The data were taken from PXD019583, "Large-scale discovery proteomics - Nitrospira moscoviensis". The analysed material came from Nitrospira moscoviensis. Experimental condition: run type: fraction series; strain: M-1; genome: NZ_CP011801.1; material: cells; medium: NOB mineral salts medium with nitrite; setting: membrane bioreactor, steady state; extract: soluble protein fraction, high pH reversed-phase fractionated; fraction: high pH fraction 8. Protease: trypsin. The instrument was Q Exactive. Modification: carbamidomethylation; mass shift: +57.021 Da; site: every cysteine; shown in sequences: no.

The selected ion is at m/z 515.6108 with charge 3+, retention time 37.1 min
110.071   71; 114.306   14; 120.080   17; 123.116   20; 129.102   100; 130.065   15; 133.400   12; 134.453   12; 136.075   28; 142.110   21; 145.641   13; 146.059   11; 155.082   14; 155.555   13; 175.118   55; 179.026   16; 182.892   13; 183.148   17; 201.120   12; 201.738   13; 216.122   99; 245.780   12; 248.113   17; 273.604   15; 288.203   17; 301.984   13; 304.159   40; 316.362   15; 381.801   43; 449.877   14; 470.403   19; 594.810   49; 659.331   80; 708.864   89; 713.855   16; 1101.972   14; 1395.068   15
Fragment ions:
mz,ion
175.118,y1 +R
594.810,y9++
659.331,y10++ +E
708.864,y11++ +V
ID: KVEQIIREEMNR (highly likely)
Modified residues: none
Precursor error: -2.3 ppm
Share of listed intensity explained: 26%
Cleavages seen: 4 of 11
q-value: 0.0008
From protein: Proline--tRNA ligase (proS, A0A0K2GAC6)
Protein positions: 52-63
Observed mass: 1543.811 Da
Order not fixed by the main ion series: Q4-N11